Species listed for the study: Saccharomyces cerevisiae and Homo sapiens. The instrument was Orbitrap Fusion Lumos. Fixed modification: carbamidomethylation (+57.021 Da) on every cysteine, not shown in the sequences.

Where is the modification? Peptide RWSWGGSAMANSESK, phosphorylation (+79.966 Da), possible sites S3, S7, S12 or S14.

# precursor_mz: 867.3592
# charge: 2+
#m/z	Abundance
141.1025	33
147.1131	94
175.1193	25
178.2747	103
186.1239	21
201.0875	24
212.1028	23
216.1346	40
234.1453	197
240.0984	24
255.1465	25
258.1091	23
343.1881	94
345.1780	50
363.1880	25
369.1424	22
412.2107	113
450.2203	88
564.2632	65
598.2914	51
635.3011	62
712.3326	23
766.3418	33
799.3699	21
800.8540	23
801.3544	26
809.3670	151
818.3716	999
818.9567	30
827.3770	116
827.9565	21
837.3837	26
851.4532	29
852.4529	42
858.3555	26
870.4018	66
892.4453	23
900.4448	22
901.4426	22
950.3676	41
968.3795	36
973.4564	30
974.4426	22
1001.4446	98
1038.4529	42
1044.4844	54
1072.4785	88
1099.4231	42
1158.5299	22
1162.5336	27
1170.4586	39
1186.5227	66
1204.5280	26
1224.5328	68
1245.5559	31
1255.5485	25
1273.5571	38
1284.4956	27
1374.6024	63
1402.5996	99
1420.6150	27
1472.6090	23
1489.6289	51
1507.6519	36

Position of the modification: S3. Written out: RWS[+79.9663]WGGSAMANSESK. The observation of y11 at 1038.4529 and y12 at 1224.5328 is consistent with S3 and inconsistent with S7. A fit to y4 at 450.2203, y5 at 564.2632 and y12 at 1224.5328 is obtained with S3 and not with S12. Ion evidence (y2 at 234.1453, y4 at 450.2203 and y12 at 1224.5328) fits S3, not S14.

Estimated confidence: 99%
Peak identities:
| m/z | ion |
|---|---|
| 147.1131 | y1 |
| 216.1346 | y2-H2O |
| 234.1453 | y2 |
| 343.1881 | b2 |
| 345.1780 | y3-H2O |
| 363.1880 | y3 |
| 412.2107 | b3-H3PO4 |
| 450.2203 | y4 |
| 564.2632 | y5 |
| 598.2914 | b4-H3PO4 |
| 635.3011 | y6 |
| 712.3326 | b6-H3PO4 |
| 766.3418 | y7 |
| 799.3699 | b7-H3PO4 |
| 818.3716 | precursor-H3PO4^2+ |
| 837.3837 | y8 |
| 858.3555 | precursor-H2O^2+ |
| 870.4018 | b8-H3PO4 |
| 950.3676 | b8-H2O |
| 968.3795 | b8 |
| 1001.4446 | b9-H3PO4 |
| 1038.4529 | y11 |
| 1072.4785 | b10-H3PO4 |
| 1099.4231 | b9 |
| 1170.4586 | b10 |
| 1186.5227 | b11-H3PO4 |
| 1224.5328 | y12 |
| 1273.5571 | b12-H3PO4 |
| 1284.4956 | b11 |
| 1402.5996 | b13-H3PO4 |
| 1489.6289 | b14-H3PO4 |